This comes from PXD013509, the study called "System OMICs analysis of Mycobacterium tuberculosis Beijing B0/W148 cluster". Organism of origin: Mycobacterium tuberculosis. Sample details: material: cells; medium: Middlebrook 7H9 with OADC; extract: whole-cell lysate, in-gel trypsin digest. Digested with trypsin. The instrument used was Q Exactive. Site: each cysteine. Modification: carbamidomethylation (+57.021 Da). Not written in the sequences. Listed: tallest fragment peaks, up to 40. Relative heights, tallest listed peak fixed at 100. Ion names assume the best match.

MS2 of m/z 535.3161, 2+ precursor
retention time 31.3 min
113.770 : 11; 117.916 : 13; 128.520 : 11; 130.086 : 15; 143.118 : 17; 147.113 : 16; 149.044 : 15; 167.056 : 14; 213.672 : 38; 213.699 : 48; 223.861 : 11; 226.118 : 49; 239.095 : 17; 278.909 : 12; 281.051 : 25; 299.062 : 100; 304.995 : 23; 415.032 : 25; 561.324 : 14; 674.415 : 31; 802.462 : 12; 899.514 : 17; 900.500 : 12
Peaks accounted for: [(147.113, "y1 +K"), (561.324, "y5"), (674.415, "y6 +L"), (802.462, "y7 +Q"), (899.514, "y8 +P"), (130.086, "y1-NH3"), (143.118, "a2")]
Top candidate: VAPQLTEAIK (confidence 99%)
Modifications: none | Elemental formula: C48H84N12O15 | Calculated monoisotopic mass: 1068.6179 Da | Precursor error: -0.2 ppm | Explained intensity: 22% | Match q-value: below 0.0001 | Source protein: Electron transfer flavoprotein subunit alpha (etfA, P9WNG9) | Position in protein: 305-314 | Neutral mass: 1068.618 Da